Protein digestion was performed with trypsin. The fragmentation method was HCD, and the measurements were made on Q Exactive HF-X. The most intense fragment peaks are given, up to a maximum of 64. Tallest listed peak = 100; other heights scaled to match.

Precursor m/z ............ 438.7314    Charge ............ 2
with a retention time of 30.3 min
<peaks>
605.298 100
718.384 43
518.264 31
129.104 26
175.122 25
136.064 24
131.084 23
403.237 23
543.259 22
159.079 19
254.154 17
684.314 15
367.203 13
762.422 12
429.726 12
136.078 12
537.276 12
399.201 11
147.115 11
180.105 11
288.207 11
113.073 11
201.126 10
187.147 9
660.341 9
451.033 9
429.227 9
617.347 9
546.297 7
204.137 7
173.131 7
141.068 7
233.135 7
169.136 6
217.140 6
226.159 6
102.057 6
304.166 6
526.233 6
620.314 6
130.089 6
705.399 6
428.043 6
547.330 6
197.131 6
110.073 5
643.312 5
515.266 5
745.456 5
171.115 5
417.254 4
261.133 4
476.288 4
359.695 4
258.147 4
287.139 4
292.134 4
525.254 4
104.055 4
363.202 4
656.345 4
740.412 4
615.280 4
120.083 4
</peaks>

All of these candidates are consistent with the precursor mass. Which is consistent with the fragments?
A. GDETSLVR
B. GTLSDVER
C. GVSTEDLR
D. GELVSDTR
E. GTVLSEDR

B = GTLSDVER.

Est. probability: 99%
Fragment assignments:
175.122  y1 +R
304.166  y2 +E
403.237  y3 +V
518.264  y4 +D
605.298  y5 +S
718.384  y6 +L
359.695  y6++
159.079  b2 +GT
287.139  y2-NH3
141.068  b2-H2O
254.154  b3-H2O
131.084  a2
429.726  precursor-H2O++
173.131  internal LS-CO
201.126  internal LS
102.057  imm(E)
Probably co-isolated: IGSAAITSR, 2+, precursor 438.26. Ions: b2 171.115, b3 258.147, y3 363.202, y4 476.288, y5 547.330, y7 705.399, y8 762.422